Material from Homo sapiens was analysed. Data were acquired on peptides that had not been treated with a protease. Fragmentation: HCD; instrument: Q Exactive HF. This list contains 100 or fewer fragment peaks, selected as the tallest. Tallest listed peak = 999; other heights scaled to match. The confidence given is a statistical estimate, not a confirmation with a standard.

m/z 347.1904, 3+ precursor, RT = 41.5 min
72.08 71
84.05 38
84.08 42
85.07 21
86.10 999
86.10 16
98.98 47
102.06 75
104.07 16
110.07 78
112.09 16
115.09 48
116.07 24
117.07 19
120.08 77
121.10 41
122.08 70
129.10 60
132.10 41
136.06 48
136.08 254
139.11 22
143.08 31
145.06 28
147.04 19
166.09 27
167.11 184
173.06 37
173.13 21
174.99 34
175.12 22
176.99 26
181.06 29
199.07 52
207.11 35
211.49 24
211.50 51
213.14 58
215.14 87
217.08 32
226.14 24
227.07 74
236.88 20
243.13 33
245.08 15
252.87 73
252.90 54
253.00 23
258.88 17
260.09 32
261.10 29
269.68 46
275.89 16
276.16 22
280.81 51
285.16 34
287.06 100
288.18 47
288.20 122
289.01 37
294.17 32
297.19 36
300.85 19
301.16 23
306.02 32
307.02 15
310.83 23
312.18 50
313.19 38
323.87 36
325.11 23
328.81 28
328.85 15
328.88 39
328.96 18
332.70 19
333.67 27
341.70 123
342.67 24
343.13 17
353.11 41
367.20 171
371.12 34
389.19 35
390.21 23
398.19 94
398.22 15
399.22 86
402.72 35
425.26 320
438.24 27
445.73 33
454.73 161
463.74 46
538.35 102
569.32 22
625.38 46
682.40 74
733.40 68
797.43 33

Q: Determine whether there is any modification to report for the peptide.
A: No reportable modification.

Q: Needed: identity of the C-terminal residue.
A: It is leucine or isoleucine (L/I).

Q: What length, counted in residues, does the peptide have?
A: Number of residues: 9.

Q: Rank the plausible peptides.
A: IEDGSIHRI
Estimated probability: 0.99

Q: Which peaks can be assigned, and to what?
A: 84.05 -> immonium E-H2O, 86.10 -> immonium L/I, 102.06 -> immonium E, 110.07 -> immonium H, 112.09 -> immonium R-NH3, 117.07 -> internal-GS-CO, 132.10 -> y1, 145.06 -> internal-GS, 173.06 -> internal-DG, 213.14 -> y3 2+, 215.14 -> a2, 217.08 -> internal-ED-CO, 227.07 -> internal-ED-H2O, 243.13 -> b2, 245.08 -> internal-ED, 260.09 -> internal-DGS, 269.68 -> y4 2+, 288.20 -> y2, 294.17 -> internal-HR, 313.19 -> y5 2+, 332.70 -> y6-H2O 2+, 341.70 -> y6 2+, 390.21 -> y7-H2O 2+, 399.22 -> y7 2+, 425.26 -> y3, 445.73 -> b8-H2O 2+, 454.73 -> b8 2+, 463.74 -> y8 2+, 538.35 -> y4, 625.38 -> y5, 682.40 -> y6, 797.43 -> y7

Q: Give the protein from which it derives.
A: Succinate dehydrogenase [ubiquinone] flavoprotein subunit, mitochondrial (SDHA, P31040), residues 239 to 247.

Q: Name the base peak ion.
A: m/z 86.10 = immonium L/I; the immonium ion of leucine or isoleucine.

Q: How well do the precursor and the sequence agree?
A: +3.4 ppm, based on a calculated m/z of 347.1892.

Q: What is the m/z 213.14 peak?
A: m/z 213.14 = y3 2+; the last 3 residues (HRI), charge 2+.